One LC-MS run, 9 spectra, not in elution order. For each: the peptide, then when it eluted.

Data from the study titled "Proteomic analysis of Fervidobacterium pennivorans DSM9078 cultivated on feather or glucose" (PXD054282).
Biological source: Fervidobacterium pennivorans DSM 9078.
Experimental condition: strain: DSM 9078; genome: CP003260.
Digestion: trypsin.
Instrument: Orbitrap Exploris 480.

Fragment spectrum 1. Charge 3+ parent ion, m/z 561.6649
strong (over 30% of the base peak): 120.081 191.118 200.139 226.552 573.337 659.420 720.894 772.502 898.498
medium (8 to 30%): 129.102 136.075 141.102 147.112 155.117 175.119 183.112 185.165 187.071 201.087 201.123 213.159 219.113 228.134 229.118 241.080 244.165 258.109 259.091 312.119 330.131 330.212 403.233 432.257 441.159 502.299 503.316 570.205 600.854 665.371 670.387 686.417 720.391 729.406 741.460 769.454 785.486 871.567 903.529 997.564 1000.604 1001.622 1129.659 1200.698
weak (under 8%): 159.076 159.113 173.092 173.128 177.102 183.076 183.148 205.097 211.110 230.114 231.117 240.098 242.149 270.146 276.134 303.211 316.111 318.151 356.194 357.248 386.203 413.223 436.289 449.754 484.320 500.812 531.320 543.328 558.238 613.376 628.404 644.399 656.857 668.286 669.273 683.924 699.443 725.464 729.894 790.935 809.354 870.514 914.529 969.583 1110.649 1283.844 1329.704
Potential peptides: {"RLTLEGVEVIAVVER": "99%"}
What each peak is:
- y1, 175.119
- y3-NH3, 386.203
- y3, 403.233
- b8^2, 449.754
- b4, 484.320
- y4, 502.299
- y5, 573.337
- b6, 670.387
- y6, 686.417
- a7, 741.460
- b7, 769.454
- y7, 785.486
- b8, 898.498
- y8, 914.529
- b9, 997.564
- b10, 1110.649
Likely co-fragmented peptide: NLQEAEEVLVGSLRK [z=3] - y1 147.112, b2 228.134, y2 303.211, b3 356.194, y6 659.420, y7 772.502, y8 871.567, y10 1129.659, y11 1200.698
Retention time: 77.8 min

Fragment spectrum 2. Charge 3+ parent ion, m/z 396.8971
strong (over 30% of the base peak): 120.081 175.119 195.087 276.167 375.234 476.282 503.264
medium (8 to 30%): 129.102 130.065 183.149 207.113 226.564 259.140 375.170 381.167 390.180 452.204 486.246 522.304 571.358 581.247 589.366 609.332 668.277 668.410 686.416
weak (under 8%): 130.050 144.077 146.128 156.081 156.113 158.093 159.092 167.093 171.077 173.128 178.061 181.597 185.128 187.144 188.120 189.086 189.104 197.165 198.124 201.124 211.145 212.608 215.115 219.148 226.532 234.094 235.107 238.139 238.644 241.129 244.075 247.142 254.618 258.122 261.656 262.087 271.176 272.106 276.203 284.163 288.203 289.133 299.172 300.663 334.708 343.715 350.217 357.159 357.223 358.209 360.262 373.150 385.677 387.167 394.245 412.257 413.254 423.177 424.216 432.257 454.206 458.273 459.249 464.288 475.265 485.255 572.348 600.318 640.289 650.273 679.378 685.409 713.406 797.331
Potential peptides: {"KC[Carbamidomethyl]TLPLTSIR": "99%"}
What each peak is:
- y1-NH3, 158.093
- internal TS-H2O, 171.077
- internal SI-CO, 173.128
- y1, 175.119
- internal LP-CO, 183.149
- y3^2, 188.120
- internal TS, 189.086
- internal SI, 201.124
- internal LP, 211.145
- y4^2, 238.644
- internal C[Carbamidomethyl]T-H2O, 244.075
- internal C[Carbamidomethyl]T, 262.087
- y2-NH3, 271.176
- b2-NH3, 272.106
- y2, 288.203
- b2, 289.133
- b5^2, 300.663
- y6-H2O^2, 334.708
- y6^2, 343.715
- internal C[Carbamidomethyl]TL-H2O, 357.159
- y3-H2O, 357.223
- y3-NH3, 358.209
- b3-NH3, 373.150
- internal C[Carbamidomethyl]TL, 375.170
- y3, 375.234
- b3, 390.180
- y4-H2O, 458.273
- y4, 476.282
- b4-H2O, 485.255
- b4, 503.264
- y5-H2O, 571.358
- y5, 589.366
- b5, 600.318
- y6-H2O, 668.410
- a6, 685.409
- y6, 686.416
- b6, 713.406
Likely co-fragmented peptide: GHWAESFVTR [z=3] - b2 195.087, y2 276.167, b3 381.167, b4 452.204, y4 522.304, b5 581.247, y5 609.332, b6 668.277
Retention time: 40.1 min

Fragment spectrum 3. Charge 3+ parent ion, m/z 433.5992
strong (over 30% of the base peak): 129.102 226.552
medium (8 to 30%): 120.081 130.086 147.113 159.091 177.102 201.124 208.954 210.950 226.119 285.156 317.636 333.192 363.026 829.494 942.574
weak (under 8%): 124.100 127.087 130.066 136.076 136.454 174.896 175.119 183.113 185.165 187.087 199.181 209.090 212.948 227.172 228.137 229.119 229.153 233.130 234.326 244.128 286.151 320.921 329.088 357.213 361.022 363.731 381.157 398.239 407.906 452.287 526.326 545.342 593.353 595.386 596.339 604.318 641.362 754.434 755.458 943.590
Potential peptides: {"IDKIGNLIVWK": "99%"}
What each peak is:
- y1-H2O, 129.102
- y1-NH3, 130.086
- y1, 147.113
- immonium W, 159.091
- a2, 201.124
- b2, 229.119
- internal IGN, 285.156
- y2, 333.192
- b3, 357.213
- internal IGNL, 398.239
- b4-H2O, 452.287
- y4, 545.342
- y10^2, 593.353
- b6, 641.362
- y7, 829.494
- y8, 942.574
Retention time: 70.0 min

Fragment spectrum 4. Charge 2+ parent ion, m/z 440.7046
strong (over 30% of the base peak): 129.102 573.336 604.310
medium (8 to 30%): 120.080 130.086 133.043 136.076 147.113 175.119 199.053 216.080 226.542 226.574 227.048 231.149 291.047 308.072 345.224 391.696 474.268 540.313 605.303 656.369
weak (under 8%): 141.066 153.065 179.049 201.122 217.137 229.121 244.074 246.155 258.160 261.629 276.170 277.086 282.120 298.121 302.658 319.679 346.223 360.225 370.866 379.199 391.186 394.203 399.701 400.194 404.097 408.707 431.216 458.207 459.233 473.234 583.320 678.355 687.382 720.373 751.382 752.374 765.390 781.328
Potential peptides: {"C[Carbamidomethyl]M[Oxidation]VEVAR": "99%"}
What each peak is:
- a1, 133.043
- y1, 175.119
- y4-NH3^2, 229.121
- b2-CH4SO, 244.074
- y2, 246.155
- b2, 308.072
- y3, 345.224
- precursor-CH4SO^2, 408.707
- y4, 474.268
- y5, 573.336
- y6-CH4SO, 656.369
- y6, 720.373
Retention time: 17.9 min

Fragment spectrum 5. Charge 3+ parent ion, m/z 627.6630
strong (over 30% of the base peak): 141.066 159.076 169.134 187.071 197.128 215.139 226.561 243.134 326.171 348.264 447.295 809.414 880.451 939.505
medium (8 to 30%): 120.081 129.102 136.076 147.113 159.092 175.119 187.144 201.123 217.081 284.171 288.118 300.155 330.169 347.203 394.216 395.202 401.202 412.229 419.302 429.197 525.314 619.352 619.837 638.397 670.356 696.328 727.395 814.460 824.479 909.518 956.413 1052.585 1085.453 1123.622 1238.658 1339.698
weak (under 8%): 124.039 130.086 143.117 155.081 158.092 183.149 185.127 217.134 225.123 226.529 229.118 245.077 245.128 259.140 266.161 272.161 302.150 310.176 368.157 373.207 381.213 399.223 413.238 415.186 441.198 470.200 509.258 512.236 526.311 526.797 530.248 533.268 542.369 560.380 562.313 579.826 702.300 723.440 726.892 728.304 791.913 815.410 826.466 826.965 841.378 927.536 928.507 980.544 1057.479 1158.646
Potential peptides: {"GELEITDAIDWLIQHK": "99%"}
What each peak is:
- y1-H2O, 129.102
- y1-NH3, 130.086
- y1, 147.113
- a2, 159.076
- immonium W, 159.092
- b2, 187.071
- y2-H2O, 266.161
- a3, 272.161
- y2, 284.171
- internal TDA, 288.118
- b3, 300.155
- y3-NH3, 395.202
- a4, 401.202
- y3, 412.229
- b4, 429.197
- y4, 525.314
- y8^2, 526.797
- y9^2, 562.313
- y5, 638.397
- y11^2, 670.356
- y12^2, 726.892
- y12^2 isotope, 727.395
- y6, 824.479
- y7, 939.505
- y8, 1052.585
- y9, 1123.622
- y10, 1238.658
- y11, 1339.698
Retention time: 99.1 min

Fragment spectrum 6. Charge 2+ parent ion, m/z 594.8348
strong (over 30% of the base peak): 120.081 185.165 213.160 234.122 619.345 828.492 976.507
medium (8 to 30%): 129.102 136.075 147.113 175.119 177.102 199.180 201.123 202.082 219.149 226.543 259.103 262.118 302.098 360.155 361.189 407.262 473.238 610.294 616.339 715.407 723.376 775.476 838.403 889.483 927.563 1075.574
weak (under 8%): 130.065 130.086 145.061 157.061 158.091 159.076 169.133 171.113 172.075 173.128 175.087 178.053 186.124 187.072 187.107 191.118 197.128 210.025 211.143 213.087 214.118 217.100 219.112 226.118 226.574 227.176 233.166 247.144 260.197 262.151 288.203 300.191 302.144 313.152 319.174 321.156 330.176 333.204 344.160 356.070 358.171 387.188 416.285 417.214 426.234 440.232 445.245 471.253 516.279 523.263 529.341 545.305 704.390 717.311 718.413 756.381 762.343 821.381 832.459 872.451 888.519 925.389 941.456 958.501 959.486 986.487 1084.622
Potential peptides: {"IVSGNVPDFLK": "99%"}
What each peak is:
- immonium F, 120.081
- y1-H2O, 129.102
- y1-NH3, 130.086
- internal SG, 145.061
- y1, 147.113
- internal VP-CO, 169.133
- a2, 185.165
- internal NV-CO, 186.124
- internal VS, 187.107
- internal VP, 197.128
- internal PD, 213.087
- b2, 213.160
- internal NV, 214.118
- internal SGN, 259.103
- y2, 260.197
- b3, 300.191
- internal VSGN, 358.171
- internal PDF, 360.155
- y3, 407.262
- y8^2, 445.245
- b5, 471.253
- internal PDFL, 473.238
- y5, 619.345
- y6, 718.413
- y7, 832.459
- y8-NH3, 872.451
- y8, 889.483
- y9-H2O, 958.501
- y9-NH3, 959.486
- y9, 976.507
- y10, 1075.574
Likely co-fragmented peptide: NFVLVAQEIR [z=2] - y1 175.119, b2 262.118, y2 288.203, b3 361.189, y4 545.305, y5 616.339, y6 715.407, y7 828.492, y8 927.563
Retention time: 68.8 min

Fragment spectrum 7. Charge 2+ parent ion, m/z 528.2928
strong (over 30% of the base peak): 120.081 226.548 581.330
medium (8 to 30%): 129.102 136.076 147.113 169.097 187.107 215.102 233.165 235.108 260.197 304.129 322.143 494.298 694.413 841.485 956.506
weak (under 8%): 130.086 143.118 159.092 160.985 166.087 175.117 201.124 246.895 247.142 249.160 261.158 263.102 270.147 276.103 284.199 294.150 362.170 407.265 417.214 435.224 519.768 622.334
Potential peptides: {"VDFISSFLK": "99%"}
What each peak is:
- immonium F, 120.081
- y1-H2O, 129.102
- y1-NH3, 130.086
- y1, 147.113
- a2, 187.107
- internal IS, 201.124
- b2, 215.102
- internal FI-CO, 233.165
- internal SF, 235.108
- y2, 260.197
- internal FI, 261.158
- internal DF, 263.102
- b3, 362.170
- y3, 407.265
- internal FISS, 435.224
- y4, 494.298
- y5, 581.330
- y6, 694.413
- y7, 841.485
- y8, 956.506
Retention time: 92.5 min

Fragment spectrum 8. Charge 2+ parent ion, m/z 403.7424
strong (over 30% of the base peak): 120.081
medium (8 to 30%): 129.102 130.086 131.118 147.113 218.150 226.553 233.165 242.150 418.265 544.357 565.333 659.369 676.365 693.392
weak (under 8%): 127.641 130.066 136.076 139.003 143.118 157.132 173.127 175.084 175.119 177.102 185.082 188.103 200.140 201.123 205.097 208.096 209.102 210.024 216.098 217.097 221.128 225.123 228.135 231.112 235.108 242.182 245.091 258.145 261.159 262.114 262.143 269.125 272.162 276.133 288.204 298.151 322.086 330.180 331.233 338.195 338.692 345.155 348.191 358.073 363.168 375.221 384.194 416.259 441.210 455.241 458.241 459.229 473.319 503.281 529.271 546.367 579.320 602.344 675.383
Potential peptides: {"IQFSIAK": "99%"}
What each peak is:
- immonium F, 120.081
- y1-H2O, 129.102
- y1-NH3, 130.086
- y1, 147.113
- y2-H2O, 200.140
- y2-NH3, 201.123
- internal FS-H2O, 217.097
- y2, 218.150
- b2-NH3, 225.123
- internal FS, 235.108
- b2, 242.150
- internal SIA, 272.162
- internal QF, 276.133
- internal FSI-H2O, 330.180
- y3, 331.233
- y6-H2O^2, 338.195
- internal QFS-H2O, 345.155
- internal FSI, 348.191
- internal QFS, 363.168
- y4, 418.265
- b4-H2O, 458.241
- y5, 565.333
- y6-H2O, 675.383
- y6-NH3, 676.365
- y6, 693.392
Retention time: 47.9 min

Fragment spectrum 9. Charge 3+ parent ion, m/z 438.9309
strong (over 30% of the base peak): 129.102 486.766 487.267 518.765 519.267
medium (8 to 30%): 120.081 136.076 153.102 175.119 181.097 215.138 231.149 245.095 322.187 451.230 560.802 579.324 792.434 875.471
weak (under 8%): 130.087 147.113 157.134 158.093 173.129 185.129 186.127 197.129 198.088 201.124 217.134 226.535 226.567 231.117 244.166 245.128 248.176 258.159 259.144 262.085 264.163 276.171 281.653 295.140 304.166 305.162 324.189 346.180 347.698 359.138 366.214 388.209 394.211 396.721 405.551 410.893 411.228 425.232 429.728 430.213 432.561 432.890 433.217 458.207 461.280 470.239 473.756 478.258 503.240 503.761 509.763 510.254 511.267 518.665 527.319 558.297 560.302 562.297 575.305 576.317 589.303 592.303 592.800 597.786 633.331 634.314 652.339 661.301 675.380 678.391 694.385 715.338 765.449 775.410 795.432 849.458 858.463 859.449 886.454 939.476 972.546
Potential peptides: {"KKGFDVLPVSPK": "95%"}
What each peak is:
- immonium F, 120.081
- b2^2, 129.102
- y1-NH3, 130.087
- y1, 147.113
- b4^2, 231.149
- y2, 244.166
- y5^2, 264.163
- b4, 461.280
- y5, 527.319
- b5-H2O, 558.297
- b5, 576.317
- b6, 675.380
Likely co-fragmented peptide: KFPM[Oxidation]NVKEFR [z=3] - y1 175.119, b2 276.171, y2 322.187, y3 451.230, y4 579.324, y5 678.391, y6 792.434, y7 939.476
Retention time: 37.5 min